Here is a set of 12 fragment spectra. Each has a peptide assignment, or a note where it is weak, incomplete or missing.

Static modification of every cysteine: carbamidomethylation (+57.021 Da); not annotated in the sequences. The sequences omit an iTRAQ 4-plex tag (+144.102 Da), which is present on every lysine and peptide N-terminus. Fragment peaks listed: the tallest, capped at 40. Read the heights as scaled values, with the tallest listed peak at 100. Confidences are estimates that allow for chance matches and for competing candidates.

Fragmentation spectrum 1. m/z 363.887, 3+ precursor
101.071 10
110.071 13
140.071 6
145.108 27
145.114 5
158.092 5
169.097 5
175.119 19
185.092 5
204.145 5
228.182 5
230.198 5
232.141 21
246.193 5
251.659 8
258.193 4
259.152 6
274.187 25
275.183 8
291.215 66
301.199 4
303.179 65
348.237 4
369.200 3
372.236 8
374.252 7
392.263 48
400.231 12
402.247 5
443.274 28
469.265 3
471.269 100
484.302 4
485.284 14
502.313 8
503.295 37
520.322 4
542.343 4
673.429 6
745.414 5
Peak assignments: y1 +K (291.215), y2 +T (392.263), y4 +AG (520.322), b2 +GT (303.179), y1-NH3 (274.187), y2-H2O (374.252), y4-H2O (502.313), y4-NH3 (503.295), y4-H2O^2 (251.659), a2 (275.183), internal PA (169.097), whole tag (145.108)
Sequences that fit: {"GTIGPAGTK": "60%"}
Precursor neutral mass: 1088.639 Da

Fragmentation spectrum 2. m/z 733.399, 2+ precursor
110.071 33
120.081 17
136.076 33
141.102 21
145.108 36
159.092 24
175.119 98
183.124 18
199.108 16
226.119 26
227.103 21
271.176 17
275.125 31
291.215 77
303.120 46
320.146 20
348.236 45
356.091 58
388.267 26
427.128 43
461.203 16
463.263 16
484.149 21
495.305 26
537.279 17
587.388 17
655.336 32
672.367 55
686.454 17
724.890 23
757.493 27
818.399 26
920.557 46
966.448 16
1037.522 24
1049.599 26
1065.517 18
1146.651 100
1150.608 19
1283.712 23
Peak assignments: y1 +R (175.119), y5 (587.388), b7 (966.448), y2-NH3 (271.176), precursor-NH3^2 (724.890), immonium H (110.071), immonium F (120.081), immonium Y (136.076), whole tag (145.108)
Sequences that fit: {"DTAYHFSLVLR": "40%"}
Precursor neutral mass: 1464.783 Da

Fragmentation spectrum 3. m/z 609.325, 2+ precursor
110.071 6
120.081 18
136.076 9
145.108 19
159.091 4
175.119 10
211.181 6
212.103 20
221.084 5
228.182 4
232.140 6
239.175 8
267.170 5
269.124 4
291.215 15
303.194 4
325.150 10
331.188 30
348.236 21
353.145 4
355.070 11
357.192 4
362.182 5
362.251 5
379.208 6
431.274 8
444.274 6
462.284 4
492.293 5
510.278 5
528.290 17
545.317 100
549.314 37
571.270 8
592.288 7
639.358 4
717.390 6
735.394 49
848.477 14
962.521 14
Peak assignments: -
Sequences that fit: unknown
Precursor neutral mass: 1216.635 Da

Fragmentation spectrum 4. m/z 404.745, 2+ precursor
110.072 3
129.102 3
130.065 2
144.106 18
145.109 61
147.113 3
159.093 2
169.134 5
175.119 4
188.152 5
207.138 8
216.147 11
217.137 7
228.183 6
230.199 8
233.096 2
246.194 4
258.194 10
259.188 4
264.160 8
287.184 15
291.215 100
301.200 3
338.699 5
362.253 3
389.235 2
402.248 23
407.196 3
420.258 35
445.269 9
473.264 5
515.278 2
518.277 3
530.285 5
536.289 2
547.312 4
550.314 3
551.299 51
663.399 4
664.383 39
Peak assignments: -
Sequences that fit: unassigned
Precursor neutral mass: 807.475 Da

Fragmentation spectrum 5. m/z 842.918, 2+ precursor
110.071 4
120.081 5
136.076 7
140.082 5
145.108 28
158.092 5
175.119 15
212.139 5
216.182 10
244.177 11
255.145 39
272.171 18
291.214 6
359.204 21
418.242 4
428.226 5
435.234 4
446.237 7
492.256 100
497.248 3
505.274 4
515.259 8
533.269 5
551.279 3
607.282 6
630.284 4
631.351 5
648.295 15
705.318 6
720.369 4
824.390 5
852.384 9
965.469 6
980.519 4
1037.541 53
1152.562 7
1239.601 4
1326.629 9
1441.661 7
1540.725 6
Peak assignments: -
Sequences that fit: no confident match
Precursor neutral mass: 1683.821 Da

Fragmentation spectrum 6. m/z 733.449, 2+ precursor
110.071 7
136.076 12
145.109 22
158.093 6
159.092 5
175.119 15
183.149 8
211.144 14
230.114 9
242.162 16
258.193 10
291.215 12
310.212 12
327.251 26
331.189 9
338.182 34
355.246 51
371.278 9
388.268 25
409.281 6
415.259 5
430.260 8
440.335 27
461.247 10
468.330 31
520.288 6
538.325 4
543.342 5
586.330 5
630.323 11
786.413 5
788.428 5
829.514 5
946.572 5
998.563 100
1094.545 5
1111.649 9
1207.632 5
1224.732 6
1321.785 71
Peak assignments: -
Sequences that fit: no peptide assigned
Precursor neutral mass: 1464.883 Da

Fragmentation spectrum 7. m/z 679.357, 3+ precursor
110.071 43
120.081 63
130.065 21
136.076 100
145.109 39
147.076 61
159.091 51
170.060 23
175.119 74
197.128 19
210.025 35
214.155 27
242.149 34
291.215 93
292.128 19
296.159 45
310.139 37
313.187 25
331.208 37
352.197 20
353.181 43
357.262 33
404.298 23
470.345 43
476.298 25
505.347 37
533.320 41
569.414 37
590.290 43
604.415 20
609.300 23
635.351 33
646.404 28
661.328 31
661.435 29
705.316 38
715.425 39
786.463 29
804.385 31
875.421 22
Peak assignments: -
Sequences that fit: none found
Precursor neutral mass: 2035.049 Da

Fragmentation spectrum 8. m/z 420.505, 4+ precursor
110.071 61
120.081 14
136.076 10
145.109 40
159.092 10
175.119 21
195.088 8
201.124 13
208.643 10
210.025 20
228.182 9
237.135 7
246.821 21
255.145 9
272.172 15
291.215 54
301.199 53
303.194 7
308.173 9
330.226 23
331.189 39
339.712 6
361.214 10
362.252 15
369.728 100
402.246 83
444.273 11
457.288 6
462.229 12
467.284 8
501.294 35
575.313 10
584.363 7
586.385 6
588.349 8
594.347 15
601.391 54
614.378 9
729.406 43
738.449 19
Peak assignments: y1 +R (175.119), y2 +P (272.172), y4 +GK (601.391), y4^2 (301.199), y5 +H (738.449), y5^2 (369.728), y5^3 (246.821), b1 +W (331.189), b2 +I (444.273), b3 +G (501.294), b4 +L (614.378), b5 +D (729.406), y2-NH3 (255.145), y4-NH3 (584.363), y5-NH3^2 (361.214), a1 (303.194), a4 (586.385), internal HG (195.088), internal VH (237.135), internal GK (330.226), internal HGK (467.284), immonium H (110.071), immonium W (159.092), whole tag (145.109)
Sequences that fit: {"WIGLDLVHGKPR": "99%"}
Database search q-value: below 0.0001; Precursor neutral mass: 1677.991 Da; Residues whose order the peaks leave open: L6-V7, G9-K10

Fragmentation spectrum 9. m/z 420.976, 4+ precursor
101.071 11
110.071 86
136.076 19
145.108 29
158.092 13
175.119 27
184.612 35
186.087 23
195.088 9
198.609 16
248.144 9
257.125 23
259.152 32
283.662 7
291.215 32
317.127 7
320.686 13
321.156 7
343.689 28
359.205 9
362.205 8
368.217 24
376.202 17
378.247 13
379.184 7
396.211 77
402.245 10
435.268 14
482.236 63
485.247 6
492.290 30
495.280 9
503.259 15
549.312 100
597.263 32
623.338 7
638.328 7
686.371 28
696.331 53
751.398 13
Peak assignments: y1 +K (291.215), y2 +S (378.247), y3 +G (435.268), y4 +G (492.290), y5 +G (549.312), y6 +H (686.371), y6^2 (343.689), b1 +N (259.152), b2 +H (396.211), b2^2 (198.609), b3 +V (495.280), b3^2 (248.144), b4^2 +A (283.662), b5 +G (623.338), b6 +Q (751.398), b6^2 (376.202), b2-NH3 (379.184), a2 (368.217), internal GQ-CO (158.092), internal GQ (186.087), internal HG (195.088), internal AGQ (257.125), internal GQM (317.127), immonium Q (101.071), immonium H (110.071), whole tag (145.108)
Sequences that fit: {"NHVAGQMLHGGGSK": "99%"}
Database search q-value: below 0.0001; Precursor neutral mass: 1679.875 Da; Residues whose order the peaks leave open: M7-L8

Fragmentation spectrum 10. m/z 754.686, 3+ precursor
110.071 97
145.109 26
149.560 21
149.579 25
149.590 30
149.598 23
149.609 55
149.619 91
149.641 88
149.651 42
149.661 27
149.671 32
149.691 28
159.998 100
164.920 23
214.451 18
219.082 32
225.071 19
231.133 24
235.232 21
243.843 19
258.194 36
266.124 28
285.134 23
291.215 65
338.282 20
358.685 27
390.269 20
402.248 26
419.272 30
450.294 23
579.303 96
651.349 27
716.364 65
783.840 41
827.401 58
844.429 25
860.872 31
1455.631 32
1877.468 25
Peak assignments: y1 +K (291.215), y2 +Q (419.272), y3 +C (579.303), y4 +H (716.364), y4^2 (358.685), y5 +Q (844.429), y11 (1455.631), y13^2 +HQ (860.872), b1 +L (258.194), y2-NH3 (402.248), y5-NH3 (827.401), y12-NH3^2 (783.840), internal HQ (266.124), immonium H (110.071), whole tag (145.109)
Sequences that fit: {"LM(+15.99)HHQGECAGHQHCQK": "90%"}
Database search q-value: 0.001; Precursor neutral mass: 2261.036 Da; Residues whose order the peaks leave open: M2-H3, H4-Q5, G6-H11

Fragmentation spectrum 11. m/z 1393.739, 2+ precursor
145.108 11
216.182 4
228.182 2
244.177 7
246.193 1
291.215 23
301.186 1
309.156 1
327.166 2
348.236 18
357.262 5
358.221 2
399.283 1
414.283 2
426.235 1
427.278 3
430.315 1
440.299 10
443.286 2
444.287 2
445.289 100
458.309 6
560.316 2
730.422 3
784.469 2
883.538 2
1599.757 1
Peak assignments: y1 +K (291.215), y2 +G (348.236), y3 +P (445.289), y4 +D (560.316), y6 +GL (730.422), b1 +V (244.177), b2 +L (357.262), b3 +T (458.309), b6 +PTQ (784.469), b7 +V (883.538), y3-H2O (427.278), b3-H2O (440.299), a1 (216.182), a3 (430.315), internal PTQ-H2O (309.156), internal PTQ (327.166), internal PTQV (426.235), whole tag (145.108)
Sequences that fit: {"VLTPTQVMNRPSSISWDGLDPGK": "90%"}
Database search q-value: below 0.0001; Precursor neutral mass: 2785.463 Da; Residues whose order the peaks leave open: P4-Q6, M8-D17, G18-L19

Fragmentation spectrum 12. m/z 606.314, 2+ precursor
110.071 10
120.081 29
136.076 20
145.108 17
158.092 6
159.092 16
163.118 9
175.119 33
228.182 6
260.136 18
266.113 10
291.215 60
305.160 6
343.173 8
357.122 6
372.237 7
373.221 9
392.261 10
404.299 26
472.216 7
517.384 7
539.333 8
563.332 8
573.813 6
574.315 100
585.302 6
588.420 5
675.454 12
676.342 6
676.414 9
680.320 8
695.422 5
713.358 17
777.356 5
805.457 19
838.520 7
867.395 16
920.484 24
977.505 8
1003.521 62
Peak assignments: y1 +R (175.119), y4 +QLF (563.332), y5 +L (676.414), y6 +E (805.457), y7 +D (920.484), b5 (777.356), y1-NH3 (158.092), y2-NH3 (305.160), b2-CH4SO (343.173), b3-CH4SO (472.216), b4-CH4SO (585.302), b5-CH4SO (713.358), precursor-CH4SO^2 (574.315), immonium F (120.081), whole tag (145.108)
Sequences that fit: {"M(+15.99)DELQLFR": "99%"}
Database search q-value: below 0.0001; Precursor neutral mass: 1210.613 Da; Residues whose order the peaks leave open: L6-F7

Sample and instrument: The biological material was derived from Mus musculus. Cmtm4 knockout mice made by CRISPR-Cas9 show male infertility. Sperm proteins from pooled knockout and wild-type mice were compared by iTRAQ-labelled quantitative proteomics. Sample conditions: material: sperm; itraq mix: Cmtm4 knockout and wild type. Protein cleavage by trypsin. The experiment used Q Exactive as its mass spectrometer.